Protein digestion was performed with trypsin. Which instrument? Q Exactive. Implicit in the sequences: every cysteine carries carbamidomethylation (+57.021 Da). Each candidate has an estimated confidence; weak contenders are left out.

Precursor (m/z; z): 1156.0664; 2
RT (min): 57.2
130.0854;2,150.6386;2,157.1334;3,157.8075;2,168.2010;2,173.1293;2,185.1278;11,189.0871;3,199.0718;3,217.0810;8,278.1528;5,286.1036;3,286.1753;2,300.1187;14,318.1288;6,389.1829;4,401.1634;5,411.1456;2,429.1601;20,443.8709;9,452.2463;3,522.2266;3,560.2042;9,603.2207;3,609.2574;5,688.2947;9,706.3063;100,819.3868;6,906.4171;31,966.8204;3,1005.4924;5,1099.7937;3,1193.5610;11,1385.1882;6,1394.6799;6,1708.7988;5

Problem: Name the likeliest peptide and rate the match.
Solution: LATDTTSDITVSTVSLPSDEMK
Confidence: confident

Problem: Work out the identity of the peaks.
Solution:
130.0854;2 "y1-NH3",150.6386;2 "unknown",157.1334;3 "a2",157.8075;2 "unknown",168.2010;2 "unknown",173.1293;2 "unknown",185.1278;11 "b2",189.0871;3 "internal TS",199.0718;3 "internal TD-H2O",217.0810;8 "internal TD",278.1528;5 "y2",286.1036;3 "unknown",286.1753;2 "b3",300.1187;14 "internal PSD",318.1288;6 "internal TDT",389.1829;4 "y3-H2O",401.1634;5 "unknown",411.1456;2 "unknown",429.1601;20 "internal PSDE",443.8709;9 "unknown",452.2463;3 "unknown",522.2266;3 "y4",560.2042;9 "internal PSDEM",603.2207;3 "unknown",609.2574;5 "y5",688.2947;9 "y6-H2O",706.3063;100 "y6",819.3868;6 "y7",906.4171;31 "y8",966.8204;3 "unknown",1005.4924;5 "y9",1099.7937;3 "unknown",1193.5610;11 "y11",1385.1882;6 "unknown",1394.6799;6 "unknown",1708.7988;5 "y16"

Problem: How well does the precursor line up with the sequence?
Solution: The mass error is +1.5 ppm, as the calculated m/z is 1156.0647.

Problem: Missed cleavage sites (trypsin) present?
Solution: Missed cleavages: none.